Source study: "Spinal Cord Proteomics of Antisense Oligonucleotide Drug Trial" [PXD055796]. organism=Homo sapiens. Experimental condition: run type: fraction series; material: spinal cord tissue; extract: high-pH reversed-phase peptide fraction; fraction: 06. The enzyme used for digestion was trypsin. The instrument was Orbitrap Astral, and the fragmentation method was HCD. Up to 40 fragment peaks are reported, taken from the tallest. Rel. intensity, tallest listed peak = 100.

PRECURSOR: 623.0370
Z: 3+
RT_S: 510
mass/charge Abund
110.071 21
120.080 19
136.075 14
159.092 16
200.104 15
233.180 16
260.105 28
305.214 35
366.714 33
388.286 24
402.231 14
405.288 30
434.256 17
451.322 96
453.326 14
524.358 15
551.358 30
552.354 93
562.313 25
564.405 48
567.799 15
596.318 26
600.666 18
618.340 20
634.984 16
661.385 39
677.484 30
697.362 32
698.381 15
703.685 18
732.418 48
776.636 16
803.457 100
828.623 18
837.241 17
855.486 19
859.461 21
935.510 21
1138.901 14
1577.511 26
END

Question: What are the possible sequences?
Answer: [TMTpro]-EQVAAMQAGLLK[TMTpro] (prob. 99%)

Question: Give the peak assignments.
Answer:
305.214: intact tag
434.256: b1
451.322: y1
562.313: b2
564.405: y2
661.385: b3
677.484: y3
732.418: b4
803.457: b5

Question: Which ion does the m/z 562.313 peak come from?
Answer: m/z 562.313 is b2: the first 2 residues (EQ), charge 1+.